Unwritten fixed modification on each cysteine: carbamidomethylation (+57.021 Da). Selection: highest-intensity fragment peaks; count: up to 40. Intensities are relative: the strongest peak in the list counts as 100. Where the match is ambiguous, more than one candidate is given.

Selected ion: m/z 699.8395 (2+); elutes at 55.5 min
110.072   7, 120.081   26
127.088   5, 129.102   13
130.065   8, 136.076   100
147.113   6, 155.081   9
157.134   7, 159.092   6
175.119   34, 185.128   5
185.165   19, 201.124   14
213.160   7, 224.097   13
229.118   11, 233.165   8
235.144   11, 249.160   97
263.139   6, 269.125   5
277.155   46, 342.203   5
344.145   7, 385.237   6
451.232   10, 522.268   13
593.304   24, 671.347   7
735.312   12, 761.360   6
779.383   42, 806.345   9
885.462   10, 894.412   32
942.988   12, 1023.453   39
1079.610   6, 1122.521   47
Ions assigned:
120.081	imm. F
136.076	imm. Y
159.092	imm. W
175.119	y1
201.124	int(VE-CO)
229.118	int(VE)
235.144	int(YV-CO)
249.160	a2
263.139	int(YV)
277.155	b2
344.145	int(VED)
451.232	y3
522.268	y4
593.304	y5
779.383	y6
894.412	y7
1023.453	y8
1122.521	y9
Likeliest peptide: LYVEDWAAFER
Confidence: 0.99
Alternative assignments: -
Mods: none | Molecular formula: C66H91N15O19 | Calculated monoisotopic mass: 1397.6616 Da | Share of listed intensity explained: 75% | Backbone bonds with an ion: 8 of 10 | Precursor neutral mass: 1397.664 Da

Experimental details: The sample derives from Streptomyces peucetius subsp. caesius. Enzyme used for proteolysis: trypsin. Fragment spectra were generated by HCD and measured on Q Exactive HF.